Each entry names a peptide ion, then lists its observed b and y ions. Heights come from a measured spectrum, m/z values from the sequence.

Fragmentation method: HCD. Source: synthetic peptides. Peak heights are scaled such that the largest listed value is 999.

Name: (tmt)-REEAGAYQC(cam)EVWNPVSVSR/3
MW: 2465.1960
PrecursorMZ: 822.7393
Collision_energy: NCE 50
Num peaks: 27
175.119 901 y1
193.639 73 b1 2+
258.161 171 b2 2+
262.151 390 y2
322.682 366 b3 2+
358.200 97 b4 2+
361.219 195 y3
386.271 341 b1
386.711 536 b5 2+
422.230 487 b6 2+
448.251 487 y4
503.761 268 b7 2+
515.314 122 b2
547.320 195 y5
567.791 341 b8 2+
644.357 999 b3
647.806 49 b9 2+
666.822 24 y11 2+
715.394 122 b4
758.416 268 y7
772.415 634 b5
843.452 609 b6
944.495 244 y8
1006.516 414 b7
1043.563 73 y9
1134.574 171 b8
1423.647 24 b10

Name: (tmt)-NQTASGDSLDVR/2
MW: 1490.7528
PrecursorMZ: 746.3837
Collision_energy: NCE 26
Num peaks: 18
175.119 60 y1
274.187 999 y2
344.213 40 b1
389.214 10 y3
472.272 40 b2
573.319 30 b3
589.330 210 y5
644.357 40 b4
731.389 40 b5
848.411 20 y8
903.437 220 b7
919.448 20 y9
990.469 10 b8
1020.496 20 y10
1103.553 20 b9
1148.554 20 y11
1218.580 609 b10
1317.648 30 b11

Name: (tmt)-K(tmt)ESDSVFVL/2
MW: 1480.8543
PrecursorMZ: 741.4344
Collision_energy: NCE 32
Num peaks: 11
231.170 50 y2
459.768 290 b4 2+
503.284 290 b5 2+
552.819 639 b6 2+
587.428 10 b1
626.353 999 b7 2+
675.887 320 b8 2+
918.530 30 b4
1005.562 40 b5
1104.630 60 b6
1251.698 40 b7

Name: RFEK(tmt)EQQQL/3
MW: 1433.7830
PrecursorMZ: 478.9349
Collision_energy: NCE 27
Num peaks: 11
132.102 188 y1
260.160 82 y2
304.177 71 b2
395.742 435 b4 2+
433.219 59 b3
460.264 729 b5 2+
516.278 24 y4
524.293 999 b6 2+
566.314 24 y7 2+
588.322 787 b7 2+
652.351 435 b8 2+

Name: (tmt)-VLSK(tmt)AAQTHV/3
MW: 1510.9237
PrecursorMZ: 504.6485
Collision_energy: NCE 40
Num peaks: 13
118.086 20 y1
255.145 519 y2
329.239 210 b1
356.193 70 y3
442.323 90 b2
443.810 430 b4 2+
479.328 619 b5 2+
514.847 899 b6 2+
529.355 40 b3
578.876 999 b7 2+
592.353 10 y9 2+
629.400 320 b8 2+
1028.687 20 b6

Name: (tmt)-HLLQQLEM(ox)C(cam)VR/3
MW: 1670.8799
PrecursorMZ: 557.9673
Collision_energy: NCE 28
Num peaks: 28
175.119 120 y1
240.660 70 b2 2+
274.187 40 y2
291.130 10 y4 2+
297.202 120 b3 2+
355.652 50 y5 2+
361.232 589 b4 2+
367.229 200 b1
412.194 110 y6 2+
425.261 999 b5 2+
434.218 110 y3
476.223 50 y7 2+
480.313 410 b2
481.803 200 b6 2+
540.252 100 y8 2+
546.324 120 b7 2+
581.253 240 y4
593.397 609 b3
596.794 10 y9 2+
619.842 30 b8 2+
699.857 10 b9 2+
710.296 490 y5
721.456 240 b4
823.380 290 y6
849.514 80 b5
951.439 160 y7
962.598 10 b6
1079.497 30 y8